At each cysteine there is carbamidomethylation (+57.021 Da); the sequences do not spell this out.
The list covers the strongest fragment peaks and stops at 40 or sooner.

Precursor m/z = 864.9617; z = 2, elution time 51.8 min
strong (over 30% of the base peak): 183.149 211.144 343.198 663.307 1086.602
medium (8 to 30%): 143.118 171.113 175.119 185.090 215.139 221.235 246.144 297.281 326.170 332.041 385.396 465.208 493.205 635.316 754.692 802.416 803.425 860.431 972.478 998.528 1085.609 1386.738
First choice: VAPEEHPVLLTEAPIN (90%)
Monoisotopic mass: 1727.9094 Da
Error: -0.3 ppm
Share of listed intensity explained: 36%
Backbone bonds with an ion: 5 of 15
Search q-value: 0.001
Protein: Actin (MMYC01_205364, A0A175W1E5)
Protein positions: 96-111
Peptide ends: one end was not made by the enzyme
Marked peaks: 143.12 is a2, 171.11 is b2, 246.14 is y2, 326.17 is y3-NH3, 343.20 is y3, 493.21 is int PEEH, 635.32 is a6, 663.31 is b6, 1085.61 is b10, 1386.74 is b13

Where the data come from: Source species: Madurella mycetomatis. Sample conditions: strain: MM55; material: mycelia; treatment: iron limitation; time: 7 days; medium: iron-deplete yeast nitrogen base with glucose and glutamine, pH 6.5; extract: SDS lysate, FASP tryptic digest. Enzymatic digestion was performed using trypsin. Fragmentation was carried out by HCD, with Q Exactive as the instrument.